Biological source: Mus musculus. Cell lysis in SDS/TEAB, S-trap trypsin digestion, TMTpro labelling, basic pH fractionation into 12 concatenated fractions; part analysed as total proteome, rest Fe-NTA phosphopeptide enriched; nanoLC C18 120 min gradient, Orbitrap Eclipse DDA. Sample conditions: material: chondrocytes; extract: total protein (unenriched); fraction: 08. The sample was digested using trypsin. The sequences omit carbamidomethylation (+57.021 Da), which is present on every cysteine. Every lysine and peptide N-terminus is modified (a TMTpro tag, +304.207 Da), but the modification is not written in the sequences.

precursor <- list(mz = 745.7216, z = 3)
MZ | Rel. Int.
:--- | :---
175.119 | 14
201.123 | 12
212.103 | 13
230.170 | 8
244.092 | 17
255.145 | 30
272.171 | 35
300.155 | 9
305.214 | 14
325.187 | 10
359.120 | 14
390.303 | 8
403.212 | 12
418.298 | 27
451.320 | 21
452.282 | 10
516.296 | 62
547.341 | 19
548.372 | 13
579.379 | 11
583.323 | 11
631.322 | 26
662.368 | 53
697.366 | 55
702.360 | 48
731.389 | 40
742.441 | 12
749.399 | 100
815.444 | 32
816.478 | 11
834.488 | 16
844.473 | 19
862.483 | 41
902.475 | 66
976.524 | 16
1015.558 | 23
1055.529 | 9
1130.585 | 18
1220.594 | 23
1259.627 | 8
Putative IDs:
- IEDSINEDLSLADLMPR 99%
Mods: only the fixed ones
Elemental formula: C89[13C]7H160N22[15N]2O34S
Monoisotopic mass: 2234.1425 Da
Precursor error: +0.2 ppm
Explained intensity: 81%
Bond coverage: 16 of 16
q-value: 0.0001
Measured neutral mass: 2234.143 Da
Order not shown by the fragments: none
Annotated peaks:
| m/z | ion |
|---|---|
| 175.119 | y1 |
| 201.123 | internal SI |
| 244.092 | internal NE |
| 255.145 | y2-NH3 |
| 272.171 | y2 |
| 300.155 | internal LAD |
| 305.214 | tag ion |
| 359.120 | internal NED |
| 390.303 | a1 |
| 403.212 | y3 |
| 418.298 | b1 |
| 516.296 | y4 |
| 547.341 | b2 |
| 631.322 | y5 |
| 662.368 | b3 |
| 702.360 | y6 |
| 731.389 | b4-H2O |
| 749.399 | b4 |
| 815.444 | y7 |
| 834.488 | a5 |
| 844.473 | b5-H2O |
| 862.483 | b5 |
| 902.475 | y8 |
| 976.524 | b6 |
| 1015.558 | y9 |
| 1130.585 | y10 |
| 1220.594 | b8 |
| 1259.627 | y11 |